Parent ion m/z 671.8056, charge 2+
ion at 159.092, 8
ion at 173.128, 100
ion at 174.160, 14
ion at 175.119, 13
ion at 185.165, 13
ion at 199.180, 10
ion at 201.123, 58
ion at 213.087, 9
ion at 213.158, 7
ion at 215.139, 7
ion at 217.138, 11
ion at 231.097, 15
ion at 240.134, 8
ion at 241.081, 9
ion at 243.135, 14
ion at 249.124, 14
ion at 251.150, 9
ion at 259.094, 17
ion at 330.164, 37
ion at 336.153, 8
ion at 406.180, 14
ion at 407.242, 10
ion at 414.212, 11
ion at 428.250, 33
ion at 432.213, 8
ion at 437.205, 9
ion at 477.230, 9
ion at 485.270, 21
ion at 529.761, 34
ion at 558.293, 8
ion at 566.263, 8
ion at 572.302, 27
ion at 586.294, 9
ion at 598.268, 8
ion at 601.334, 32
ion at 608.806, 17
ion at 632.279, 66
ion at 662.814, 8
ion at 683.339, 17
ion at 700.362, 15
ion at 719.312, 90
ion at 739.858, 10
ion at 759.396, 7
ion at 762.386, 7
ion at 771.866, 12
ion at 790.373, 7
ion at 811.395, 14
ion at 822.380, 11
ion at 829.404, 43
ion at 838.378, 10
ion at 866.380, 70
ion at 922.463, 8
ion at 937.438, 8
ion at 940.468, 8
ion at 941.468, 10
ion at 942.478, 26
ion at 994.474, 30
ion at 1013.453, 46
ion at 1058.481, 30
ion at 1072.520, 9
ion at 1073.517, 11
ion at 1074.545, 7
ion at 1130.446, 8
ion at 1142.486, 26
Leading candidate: SLEFFSPEAC(cam)R - 99%
Modified residues: carbamidomethylation on C10; Chemical formula: C59H87N15O19S; Mass error: -4.2 ppm; Matched intensity: 45%; Bonds covered: 7 of 10; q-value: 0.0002; Organism: Cricetulus griseus; Precursor neutral mass: 1341.597 Da; Cleavage: one end was not made by the enzyme
Peaks accounted for: 173.128 a2, 175.119 y1, 201.123 b2, 215.139 internal LE-CO, 243.135 internal LE, 330.164 b3, 406.180 y3, 477.230 b4, 632.279 y5, 719.312 y6, 790.373 b7-H2O, 866.380 y7, 937.438 b8, 1013.453 y8, 1142.486 y9

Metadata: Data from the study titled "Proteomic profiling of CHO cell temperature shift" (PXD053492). Biological source: Cricetulus griseus. The sample: strain: CHO-K1 (monoclonal antibody producing); material: cells; medium: SFM-II; treatment: 37 °C (no shift). The protease used was trypsin. Spectra were recorded on Orbitrap Eclipse using HCD fragmentation.